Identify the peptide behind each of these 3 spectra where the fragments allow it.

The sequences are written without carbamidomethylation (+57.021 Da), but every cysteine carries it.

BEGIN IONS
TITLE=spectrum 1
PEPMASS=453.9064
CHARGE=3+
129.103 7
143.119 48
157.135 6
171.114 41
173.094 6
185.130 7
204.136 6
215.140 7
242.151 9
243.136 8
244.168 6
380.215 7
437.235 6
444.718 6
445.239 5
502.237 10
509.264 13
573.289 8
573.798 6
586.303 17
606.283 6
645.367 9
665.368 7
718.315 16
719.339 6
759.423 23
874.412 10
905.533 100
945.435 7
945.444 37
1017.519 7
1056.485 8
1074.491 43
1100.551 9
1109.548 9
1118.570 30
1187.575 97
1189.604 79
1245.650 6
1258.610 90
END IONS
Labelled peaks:
  874.41 y7
  945.44 y8
  171.11 b2
  1056.49 y9-NH3
  143.12 a2
Putative IDs:
  LGIQADCDIPVR at M+3 - 55%
Precursor neutral mass: 1358.697 Da (M+3 peak)

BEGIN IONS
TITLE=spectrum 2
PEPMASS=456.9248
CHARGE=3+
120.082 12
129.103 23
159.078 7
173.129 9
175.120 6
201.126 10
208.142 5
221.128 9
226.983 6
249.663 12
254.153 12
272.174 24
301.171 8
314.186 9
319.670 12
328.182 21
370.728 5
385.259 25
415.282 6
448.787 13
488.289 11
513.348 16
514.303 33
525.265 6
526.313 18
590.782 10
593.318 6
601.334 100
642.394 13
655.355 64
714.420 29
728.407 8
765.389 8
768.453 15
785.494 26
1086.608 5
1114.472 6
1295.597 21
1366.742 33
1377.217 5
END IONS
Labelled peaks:
  175.12 y1
  655.36 y6
  328.18 y6++
  768.45 y7
  201.13 b2
  319.67 y6-NH3++
  173.13 a2
Putative IDs:
  LSGRWIHKASGR at M+1 - 30%
Precursor neutral mass: 1367.753 Da (M+1 peak)

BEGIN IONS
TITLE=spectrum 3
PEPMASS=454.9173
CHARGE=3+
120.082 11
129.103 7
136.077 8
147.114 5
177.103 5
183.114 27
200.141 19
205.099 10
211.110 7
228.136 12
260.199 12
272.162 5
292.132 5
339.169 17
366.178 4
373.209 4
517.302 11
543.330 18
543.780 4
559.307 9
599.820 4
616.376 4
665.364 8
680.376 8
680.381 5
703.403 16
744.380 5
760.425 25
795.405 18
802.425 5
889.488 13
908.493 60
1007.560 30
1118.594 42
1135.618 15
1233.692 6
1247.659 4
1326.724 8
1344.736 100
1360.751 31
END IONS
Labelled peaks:
  147.11 y1
  260.20 y2
  272.16 y5++
  680.38 y6
  795.41 y7
  908.49 y8
  1007.56 y9
  1135.62 y10
  228.14 b2
  129.10 y1-H2O
  1118.59 y10-NH3
  559.31 y10-H2O++
  211.11 b2-NH3
  339.17 b3-NH3
  665.36 b6-H2O
  802.43 b7-H2O
  599.82 b11-H2O++
  200.14 a2
  366.18 int(LDH)
Putative IDs:
  QVQVLDHPGELK - 99%
Calculated mass: 1361.7303 Da | Backbone bonds with an ion: 8 of 11 | Source protein: Elongation factor 1 alpha-like protein (C1K9U9) | Position in protein: 353-364 | Precursor neutral mass: 1361.730 Da | Order not shown by the fragments: Q1-V2, P8-E10

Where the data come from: This sample is of Diplonema papillatum origin. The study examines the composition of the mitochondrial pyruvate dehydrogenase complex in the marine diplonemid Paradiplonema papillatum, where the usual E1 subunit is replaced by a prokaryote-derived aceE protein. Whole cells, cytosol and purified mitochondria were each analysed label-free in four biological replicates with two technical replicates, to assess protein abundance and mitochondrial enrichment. Sample details: strain: ATCC 50162; material: cells; medium: ocean salt medium with 1% horse serum and 0.04% yeast extract; time: late exponential phase. Digestion: trypsin. Acquired on LTQ Orbitrap Elite. Note that fragments of known charge are reported as if singly charged.